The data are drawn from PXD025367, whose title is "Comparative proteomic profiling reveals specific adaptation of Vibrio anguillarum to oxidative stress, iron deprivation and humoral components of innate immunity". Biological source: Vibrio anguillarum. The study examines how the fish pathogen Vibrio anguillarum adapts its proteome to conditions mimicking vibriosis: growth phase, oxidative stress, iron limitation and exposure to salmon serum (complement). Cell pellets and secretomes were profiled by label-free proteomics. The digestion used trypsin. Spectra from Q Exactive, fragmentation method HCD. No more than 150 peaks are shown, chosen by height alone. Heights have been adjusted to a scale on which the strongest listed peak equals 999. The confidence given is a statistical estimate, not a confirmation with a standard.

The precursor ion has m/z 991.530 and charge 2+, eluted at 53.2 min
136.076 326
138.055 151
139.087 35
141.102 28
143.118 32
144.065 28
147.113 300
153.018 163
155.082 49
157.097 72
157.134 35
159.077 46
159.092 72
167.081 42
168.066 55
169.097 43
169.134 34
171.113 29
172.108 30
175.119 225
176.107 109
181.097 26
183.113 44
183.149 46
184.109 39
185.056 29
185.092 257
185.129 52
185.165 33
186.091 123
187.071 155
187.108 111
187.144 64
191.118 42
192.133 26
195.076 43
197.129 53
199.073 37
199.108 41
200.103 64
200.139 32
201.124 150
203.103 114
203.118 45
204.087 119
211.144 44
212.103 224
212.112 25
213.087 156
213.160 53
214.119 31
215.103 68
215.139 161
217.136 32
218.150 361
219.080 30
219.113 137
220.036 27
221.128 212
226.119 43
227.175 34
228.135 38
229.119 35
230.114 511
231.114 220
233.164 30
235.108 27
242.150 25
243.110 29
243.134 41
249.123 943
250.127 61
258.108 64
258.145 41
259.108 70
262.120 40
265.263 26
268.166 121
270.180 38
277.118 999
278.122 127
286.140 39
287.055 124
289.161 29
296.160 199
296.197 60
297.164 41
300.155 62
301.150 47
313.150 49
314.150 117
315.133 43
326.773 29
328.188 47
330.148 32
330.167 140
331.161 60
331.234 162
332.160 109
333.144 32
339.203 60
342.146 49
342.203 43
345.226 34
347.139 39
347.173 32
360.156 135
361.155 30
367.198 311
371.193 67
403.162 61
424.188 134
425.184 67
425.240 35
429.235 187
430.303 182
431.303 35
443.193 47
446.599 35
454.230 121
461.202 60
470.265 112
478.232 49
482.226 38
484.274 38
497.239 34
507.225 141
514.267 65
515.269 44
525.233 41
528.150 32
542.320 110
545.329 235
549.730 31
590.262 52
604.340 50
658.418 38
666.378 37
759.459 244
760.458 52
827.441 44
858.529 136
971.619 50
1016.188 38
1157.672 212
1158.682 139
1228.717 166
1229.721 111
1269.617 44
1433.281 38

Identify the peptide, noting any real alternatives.
FEFTTQAGELVTLDVLAK (confidence 99%)

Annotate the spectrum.
147.113: y(1) | 218.150: y(2) | 331.234: y(3) | 430.303: y(4) | 545.329: y(5) | 658.418: y(6) | 759.459: y(7) | 858.529: y(8) | 971.619: y(9) | 1157.672: y(11) | 1228.717: y(12) | 277.118: b(2) | 424.188: b(3) | 525.233: b(4) | 200.139: y(2)-H2O | 201.124: y(2)-NH3 | 542.320: y(10)-NH3²⁺ | 259.108: b(2)-H2O | 507.225: b(4)-H2O | 249.123: a(2) | 497.239: a(4) | 258.108: AGE internal | 300.155: GEL internal | 301.150: TQA internal | 313.150: TTQ-H2O internal | 328.188: LDV internal | 330.167: TLD internal | 331.161: TTQ internal | 342.203: ELV internal | 371.193: AGEL internal | 429.235: VTLD internal | 478.232: FTTQ internal | 250.127: a(2)+i | 278.122: b(2)+i | 431.303: y(4)+i | 760.458: y(7)+i | 1158.682: y(11)+i | 1229.721: y(12)+i